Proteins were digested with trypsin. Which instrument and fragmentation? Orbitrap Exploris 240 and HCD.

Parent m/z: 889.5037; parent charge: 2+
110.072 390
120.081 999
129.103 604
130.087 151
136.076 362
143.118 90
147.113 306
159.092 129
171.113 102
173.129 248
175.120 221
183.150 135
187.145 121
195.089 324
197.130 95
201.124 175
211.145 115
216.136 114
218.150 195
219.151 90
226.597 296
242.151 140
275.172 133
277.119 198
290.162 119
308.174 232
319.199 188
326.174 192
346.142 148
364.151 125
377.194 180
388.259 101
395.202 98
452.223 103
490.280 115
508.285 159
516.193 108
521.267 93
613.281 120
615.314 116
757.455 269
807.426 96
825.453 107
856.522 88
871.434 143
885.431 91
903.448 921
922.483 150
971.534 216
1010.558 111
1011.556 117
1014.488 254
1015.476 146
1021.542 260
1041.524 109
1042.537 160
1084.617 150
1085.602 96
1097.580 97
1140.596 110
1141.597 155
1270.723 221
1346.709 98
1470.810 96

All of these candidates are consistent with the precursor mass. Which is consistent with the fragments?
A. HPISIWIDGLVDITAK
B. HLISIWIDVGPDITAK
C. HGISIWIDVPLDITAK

Best fit: C
Matched fragment ions of the b and y series: 4 for A, 4 for B and 16 for C.

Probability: 99%
Ions assigned:
mz,ion
129.103,y1-H2O
110.072,Imm-H
195.089,b2
147.113,y1
757.455,y7
1021.542,b9
308.174,b3
1270.723,y11
971.534,y9
218.150,y2
326.174,internal PLD
319.199,y3
377.194,b4-H2O
201.124,y2-NH3
508.285,b5
130.087,y1-NH3
922.483,b8
1084.617,y10
159.092,Imm-W
290.162,b3-H2O
490.280,b5-H2O
1346.709,b12
395.202,b4
807.426,b15-H2O++
1470.810,y13
856.522,y8